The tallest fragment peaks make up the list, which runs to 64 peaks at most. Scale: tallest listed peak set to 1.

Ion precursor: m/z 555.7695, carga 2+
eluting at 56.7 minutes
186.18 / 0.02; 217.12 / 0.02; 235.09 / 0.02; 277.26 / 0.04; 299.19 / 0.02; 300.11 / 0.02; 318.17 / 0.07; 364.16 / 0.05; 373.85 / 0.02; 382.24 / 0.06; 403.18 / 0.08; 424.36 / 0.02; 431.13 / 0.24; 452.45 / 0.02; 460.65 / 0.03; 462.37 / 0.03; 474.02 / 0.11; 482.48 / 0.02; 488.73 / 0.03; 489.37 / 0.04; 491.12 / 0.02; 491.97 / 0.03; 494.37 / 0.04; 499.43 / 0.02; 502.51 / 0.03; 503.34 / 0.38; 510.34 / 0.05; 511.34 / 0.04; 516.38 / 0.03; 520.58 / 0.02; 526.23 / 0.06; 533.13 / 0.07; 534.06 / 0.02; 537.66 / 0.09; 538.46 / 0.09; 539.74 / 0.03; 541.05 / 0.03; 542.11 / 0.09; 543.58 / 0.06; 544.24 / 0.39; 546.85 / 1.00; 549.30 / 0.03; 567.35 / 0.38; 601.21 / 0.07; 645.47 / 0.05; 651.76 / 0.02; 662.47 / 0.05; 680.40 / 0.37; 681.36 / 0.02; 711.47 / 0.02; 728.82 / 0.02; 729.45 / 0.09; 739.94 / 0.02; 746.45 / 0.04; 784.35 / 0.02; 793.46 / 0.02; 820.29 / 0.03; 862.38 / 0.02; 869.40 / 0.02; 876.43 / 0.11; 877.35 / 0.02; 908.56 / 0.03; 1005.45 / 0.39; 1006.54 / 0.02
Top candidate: DSDILGKFES
Confidence: 99%
Modified residues: none
Molecular formula: C48H75N11O19
Explained intensity: 76%
Backbone bonds with an ion: 8 of 9
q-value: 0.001
Neutral mass: 1109.524 Da
Residues whose order the peaks leave open: D1-S2
Labelled peaks: {"y2": 235.09, "y3": 382.24, "y4": 510.34, "y5": 567.35, "y6": 680.40, "y7": 793.46, "y8": 908.56, "b3": 318.17, "b4": 431.13, "b5": 544.24, "b6": 601.21, "b7": 729.45, "b8": 876.43, "b9": 1005.45, "b9²⁺": 503.34, "y2-H2O": 217.12, "y3-H2O": 364.16, "y5-H2O": 549.30, "y6-H2O": 662.47, "b3-H2O": 300.11, "b5-H2O": 526.23, "a4": 403.18, "a5": 516.38, "p-H2O²⁺": 546.85, "y6+i": 681.36, "b8+i": 877.35, "b9+i": 1006.54}

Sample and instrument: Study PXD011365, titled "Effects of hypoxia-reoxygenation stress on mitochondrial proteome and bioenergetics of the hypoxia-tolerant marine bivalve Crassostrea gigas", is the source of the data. Biological source: Magallana gigas. Experimental condition: material: gill mitochondria. Proteins were proteolysed with trypsin. The spectra were recorded with CID fragmentation. Fragment masses are of low resolution, good to about 0.5 m/z.